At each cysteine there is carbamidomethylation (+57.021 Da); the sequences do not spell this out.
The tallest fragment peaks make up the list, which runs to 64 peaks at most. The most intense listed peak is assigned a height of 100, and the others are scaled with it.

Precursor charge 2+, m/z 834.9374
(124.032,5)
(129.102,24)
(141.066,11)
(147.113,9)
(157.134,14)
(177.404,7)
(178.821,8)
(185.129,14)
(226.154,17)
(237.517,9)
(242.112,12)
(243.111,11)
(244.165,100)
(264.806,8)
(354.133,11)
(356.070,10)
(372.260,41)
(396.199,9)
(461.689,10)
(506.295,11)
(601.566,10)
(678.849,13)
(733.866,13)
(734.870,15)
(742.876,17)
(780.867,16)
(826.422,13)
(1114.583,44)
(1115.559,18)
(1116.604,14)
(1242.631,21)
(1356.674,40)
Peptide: ALQNQSDQNNAIKPK [confident, 99%]
PTMs: none | Formula: C69H117N23O25 | Theoretical neutral mass: 1667.8591 Da | Precursor mass error: +0.7 ppm | Intensity explained: 64% | Backbone bonds with an ion: 6 of 14 | Precursor neutral mass: 1667.860 Da | Order not fixed by the main ion series: A1-L2, N4-Q5, S6-I12
Identified fragments: y2 at 244.165, y10 at 1114.583, y3 at 372.260, y12 at 1356.674, y1-H2O at 129.102, y2-H2O at 226.154, y13 2+ at 742.876, a2 at 157.134, b2 at 185.129, y12 2+ at 678.849, y13-H2O 2+ at 733.866, precursor-NH3 2+ at 826.422, QN internal at 243.111, y1 at 147.113

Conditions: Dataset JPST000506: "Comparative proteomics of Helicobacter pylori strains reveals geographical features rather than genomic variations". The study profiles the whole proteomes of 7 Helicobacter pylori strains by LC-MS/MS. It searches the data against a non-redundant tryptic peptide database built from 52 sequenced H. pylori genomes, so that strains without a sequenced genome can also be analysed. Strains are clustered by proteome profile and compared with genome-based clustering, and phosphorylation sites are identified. Sample conditions: organism: Helicobacter pylori. For digestion, trypsin was used.